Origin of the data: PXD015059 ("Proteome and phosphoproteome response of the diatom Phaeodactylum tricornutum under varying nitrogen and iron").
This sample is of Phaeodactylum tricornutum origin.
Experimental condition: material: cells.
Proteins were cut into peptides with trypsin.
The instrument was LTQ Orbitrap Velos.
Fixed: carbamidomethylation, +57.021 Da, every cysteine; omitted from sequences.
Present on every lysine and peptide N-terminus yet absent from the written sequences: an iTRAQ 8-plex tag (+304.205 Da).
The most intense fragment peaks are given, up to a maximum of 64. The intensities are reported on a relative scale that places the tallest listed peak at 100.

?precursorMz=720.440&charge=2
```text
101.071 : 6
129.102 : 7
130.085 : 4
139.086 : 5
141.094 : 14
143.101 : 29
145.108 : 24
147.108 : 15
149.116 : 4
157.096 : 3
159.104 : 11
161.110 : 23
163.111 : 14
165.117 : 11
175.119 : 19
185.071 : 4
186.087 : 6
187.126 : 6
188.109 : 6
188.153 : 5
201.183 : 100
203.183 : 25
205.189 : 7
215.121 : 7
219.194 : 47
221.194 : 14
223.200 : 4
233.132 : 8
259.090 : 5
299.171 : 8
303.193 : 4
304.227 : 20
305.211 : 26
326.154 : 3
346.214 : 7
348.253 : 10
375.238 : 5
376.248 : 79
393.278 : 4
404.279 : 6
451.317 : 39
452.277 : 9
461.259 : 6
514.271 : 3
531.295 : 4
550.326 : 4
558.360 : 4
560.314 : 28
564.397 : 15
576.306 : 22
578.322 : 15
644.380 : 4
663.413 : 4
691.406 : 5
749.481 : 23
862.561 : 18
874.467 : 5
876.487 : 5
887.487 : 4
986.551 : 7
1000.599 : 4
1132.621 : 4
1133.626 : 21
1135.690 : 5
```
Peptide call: AW(+15.99)IGQLK
Match probability: 90%
Monoisotopic mass: 1438.8758 Da
Matched intensity: 33%
Bonds covered: 5 of 6
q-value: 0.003
Source protein: Flavodoxin-like domain-containing protein (PTTT1_LOCUS35102, A0A8J9X989)
Residues: 196-202
Precursor neutral mass: 1438.865 Da
Peak assignments:
101.071,immonium Q
299.171,internal-IGQ
305.211,intact tag
348.253,a1
376.248,b1
451.317,y1
550.326,a2
560.314,b2-H2O
564.397,y2
578.322,b2
663.413,a3
691.406,b3
749.481,y4
862.561,y5
876.487,b5